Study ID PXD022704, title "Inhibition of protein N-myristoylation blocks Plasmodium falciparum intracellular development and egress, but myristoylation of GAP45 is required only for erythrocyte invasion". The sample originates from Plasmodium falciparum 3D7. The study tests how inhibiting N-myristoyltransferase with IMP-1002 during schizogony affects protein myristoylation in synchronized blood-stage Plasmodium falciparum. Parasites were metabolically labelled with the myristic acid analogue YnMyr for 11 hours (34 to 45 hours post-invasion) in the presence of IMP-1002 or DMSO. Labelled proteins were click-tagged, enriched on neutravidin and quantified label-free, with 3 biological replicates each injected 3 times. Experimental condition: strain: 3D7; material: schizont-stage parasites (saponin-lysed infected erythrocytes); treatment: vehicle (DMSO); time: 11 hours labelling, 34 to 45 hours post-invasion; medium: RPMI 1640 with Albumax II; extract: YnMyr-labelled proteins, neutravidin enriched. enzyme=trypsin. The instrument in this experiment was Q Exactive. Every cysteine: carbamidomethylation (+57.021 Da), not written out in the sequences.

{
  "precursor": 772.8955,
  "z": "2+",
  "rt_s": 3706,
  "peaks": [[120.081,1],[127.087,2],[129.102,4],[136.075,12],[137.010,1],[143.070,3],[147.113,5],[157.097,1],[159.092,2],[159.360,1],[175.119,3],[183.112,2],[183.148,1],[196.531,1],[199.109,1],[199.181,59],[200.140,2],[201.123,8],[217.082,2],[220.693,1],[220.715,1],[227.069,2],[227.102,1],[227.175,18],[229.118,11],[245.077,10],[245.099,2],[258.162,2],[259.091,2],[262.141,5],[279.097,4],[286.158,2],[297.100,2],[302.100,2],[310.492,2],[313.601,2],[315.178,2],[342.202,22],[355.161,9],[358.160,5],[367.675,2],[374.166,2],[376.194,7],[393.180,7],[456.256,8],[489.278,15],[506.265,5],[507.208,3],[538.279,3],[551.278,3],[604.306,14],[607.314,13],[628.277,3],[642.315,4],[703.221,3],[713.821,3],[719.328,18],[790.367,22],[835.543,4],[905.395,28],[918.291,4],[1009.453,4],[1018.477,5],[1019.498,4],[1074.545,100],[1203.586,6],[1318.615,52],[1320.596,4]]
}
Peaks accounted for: y1 +K at 147.113 | y2 +D at 262.141 | y3 +M at 393.180 | y4 +L at 506.265 | y5 +T at 607.314 | y9 at 1074.545 | y10 +E at 1203.586 | y11 +D at 1318.615 | b2 +LI at 227.175 | b3 +D at 342.202 | y1-H2O at 129.102 | a2 at 199.181 | int EP-CO at 199.109 | int ID-CO at 201.123 | int DE-CO at 217.082 | int EP at 227.102 | int ID at 229.118 | int DE at 245.077 | int PEQ at 355.161 | int IDE at 358.160
Plausible peptides:
#1 LIDEPEQLTLMDK (prob. 99%)
Modifications: none | Elemental formula: C67H113N15O24S | Calculated monoisotopic mass: 1543.7804 Da | Intensity explained: 61% | Cleavages seen: 8 of 12 | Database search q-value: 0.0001 | Source protein: Glutamic acid-rich protein GARP (PF3D7_0113000, Q9U0N1) | Observed mass: 1543.776 Da | Stretches of unproven order: P5-L8
Probable co-eluting peptide: VWTSGQVEEYDLDADDINSR, charge 3, m/z 771.35; its peaks: y1 at 175.119 | y3 at 376.194 | y4 at 489.278 | y5 at 604.306 | y6 at 719.328 | y7 at 790.367 | y8 at 905.395 | y9 at 1018.477